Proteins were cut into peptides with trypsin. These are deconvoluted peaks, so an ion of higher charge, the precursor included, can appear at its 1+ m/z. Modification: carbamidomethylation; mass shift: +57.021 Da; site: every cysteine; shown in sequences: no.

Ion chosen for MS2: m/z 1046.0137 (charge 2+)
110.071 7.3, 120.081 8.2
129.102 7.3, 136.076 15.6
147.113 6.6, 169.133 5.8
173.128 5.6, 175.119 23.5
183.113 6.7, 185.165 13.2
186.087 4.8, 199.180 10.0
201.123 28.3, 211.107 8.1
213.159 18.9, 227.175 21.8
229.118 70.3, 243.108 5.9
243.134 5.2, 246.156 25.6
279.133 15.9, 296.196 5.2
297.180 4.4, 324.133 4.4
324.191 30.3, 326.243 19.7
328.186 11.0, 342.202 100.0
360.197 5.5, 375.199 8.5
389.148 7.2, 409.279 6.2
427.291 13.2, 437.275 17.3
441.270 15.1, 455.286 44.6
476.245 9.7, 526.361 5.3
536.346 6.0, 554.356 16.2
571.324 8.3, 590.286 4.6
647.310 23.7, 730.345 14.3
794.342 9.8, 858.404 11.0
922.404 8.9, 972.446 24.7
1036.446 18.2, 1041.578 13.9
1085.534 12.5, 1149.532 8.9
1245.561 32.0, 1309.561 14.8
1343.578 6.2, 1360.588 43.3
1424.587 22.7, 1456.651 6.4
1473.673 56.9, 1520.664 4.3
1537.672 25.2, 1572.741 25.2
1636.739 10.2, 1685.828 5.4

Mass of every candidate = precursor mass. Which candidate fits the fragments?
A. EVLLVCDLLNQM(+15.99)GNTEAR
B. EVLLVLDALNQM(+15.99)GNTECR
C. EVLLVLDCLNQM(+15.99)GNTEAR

C, sequence EVLLVLDCLNQM(+15.99)GNTEAR.

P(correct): 0.99
Labelled peaks: y1 (175.119), internal VL-CO (185.165), internal LL-CO (199.180), a2 (201.123), b2-H2O (211.107), internal VL (213.159), internal LL (227.175), b2 (229.118), internal NQ (243.108), y2 (246.156), b3-H2O (324.191), internal VLL (326.243), internal VLD (328.186), b3 (342.202), y3 (375.199), internal LDC (389.148), a4 (427.291), b4-H2O (437.275), internal LVLD (441.270), b4 (455.286), y4 (476.245), a5 (526.361), b5-H2O (536.346), b5 (554.356), y5 (590.286), y6 (647.310), y7-CH4SO (730.345), y7 (794.342), y8-CH4SO (858.404), y8 (922.404), y9-CH4SO (972.446), y9 (1036.446), y10-CH4SO (1085.534), y10 (1149.532), y11-CH4SO (1245.561), y11 (1309.561), y12-CH4SO (1360.588), y12 (1424.587), y13-CH4SO (1473.673), y13 (1537.672), y14-CH4SO (1572.741), y14 (1636.739), y15-CH4SO (1685.828)